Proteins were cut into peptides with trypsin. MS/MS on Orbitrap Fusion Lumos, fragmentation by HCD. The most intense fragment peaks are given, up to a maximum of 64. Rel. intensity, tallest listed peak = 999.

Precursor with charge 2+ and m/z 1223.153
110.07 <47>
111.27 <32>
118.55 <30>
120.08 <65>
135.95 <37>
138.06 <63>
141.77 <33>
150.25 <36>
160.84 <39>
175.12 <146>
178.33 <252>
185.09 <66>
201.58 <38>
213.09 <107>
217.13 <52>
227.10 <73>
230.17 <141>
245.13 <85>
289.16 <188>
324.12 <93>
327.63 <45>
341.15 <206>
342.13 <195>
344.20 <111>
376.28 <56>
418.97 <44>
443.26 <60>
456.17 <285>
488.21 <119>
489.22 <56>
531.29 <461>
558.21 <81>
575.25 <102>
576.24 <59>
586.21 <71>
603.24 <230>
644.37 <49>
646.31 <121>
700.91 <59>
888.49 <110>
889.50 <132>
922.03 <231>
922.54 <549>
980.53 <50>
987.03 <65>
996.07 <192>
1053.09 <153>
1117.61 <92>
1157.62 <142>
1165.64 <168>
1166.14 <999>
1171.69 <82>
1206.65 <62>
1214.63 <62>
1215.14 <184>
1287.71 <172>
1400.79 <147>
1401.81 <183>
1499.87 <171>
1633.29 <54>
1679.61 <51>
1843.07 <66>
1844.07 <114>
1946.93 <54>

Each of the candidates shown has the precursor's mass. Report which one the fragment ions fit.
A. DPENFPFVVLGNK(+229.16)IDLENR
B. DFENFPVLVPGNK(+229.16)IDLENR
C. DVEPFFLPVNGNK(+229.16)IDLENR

Best fit: A
Ion matches (b and y): 16 for A, 7 for B and 7 for C.

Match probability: 99%
Assignments:
mz,ion
175.12,y1
289.16,y2
531.29,y4
646.31,y5
1287.71,y9
644.37,y9++
1400.79,y10
700.91,y10++
1499.87,y11
1843.07,y14
922.03,y14++
1165.64,y18++
213.09,b2
342.13,b3
456.17,b4
603.24,b5
324.12,b3-H2O
586.21,b5-NH3
185.09,a2
575.25,a5
1214.63,parent-NH3++
341.15,int. PEN
344.20,int. PFV
488.21,int. PENF
120.08,immonium F
230.17,cleaved tag
1844.07,y14 M+1